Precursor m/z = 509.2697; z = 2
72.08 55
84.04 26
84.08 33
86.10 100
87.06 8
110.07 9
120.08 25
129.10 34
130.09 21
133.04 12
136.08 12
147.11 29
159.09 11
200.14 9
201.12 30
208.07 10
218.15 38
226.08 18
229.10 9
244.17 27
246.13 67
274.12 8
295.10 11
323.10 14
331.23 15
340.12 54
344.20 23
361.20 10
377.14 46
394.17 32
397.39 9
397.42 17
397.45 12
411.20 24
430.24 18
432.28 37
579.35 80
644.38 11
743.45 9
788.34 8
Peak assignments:
- Imm-L/I, 86.10
- y5, 579.35
- Imm-V, 72.08
- b3, 340.12
- y2, 218.15
- y4, 432.28
- y1-H2O, 129.10
- Imm-K-NH3, 84.08
- y2-NH3, 201.12
- y1, 147.11
- a1, 84.04
- Imm-F, 120.08
- y1-NH3, 130.09
- b2, 226.08
- y3, 331.23
- b3-NH3, 323.10
- b2-H2O, 208.07
- y2-H2O, 200.14
- Imm-N, 87.06
Peptide: [-17.0265]-QNNVFTIAK, confident, 99%
Modifications: cyclisation to pyroglutamate on the N-terminus | Theoretical neutral mass: 1016.5291 Da | Mass error: -4.2 ppm | Share of listed intensity explained: 62% | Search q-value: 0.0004 | Protein: AP complex subunit beta (A0A3Q0KED0) | Residues: 915-923 | Protein's organism: Schistosoma mansoni | Order not shown by the fragments: Q1-N2

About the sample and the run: The sample was obtained from Schistosoma mansoni. The sample: material: esophageal fragment of adult worm; time: adult, 45 days after mouse infection. Digestion: trypsin. For these measurements the instrument was Q Exactive HF.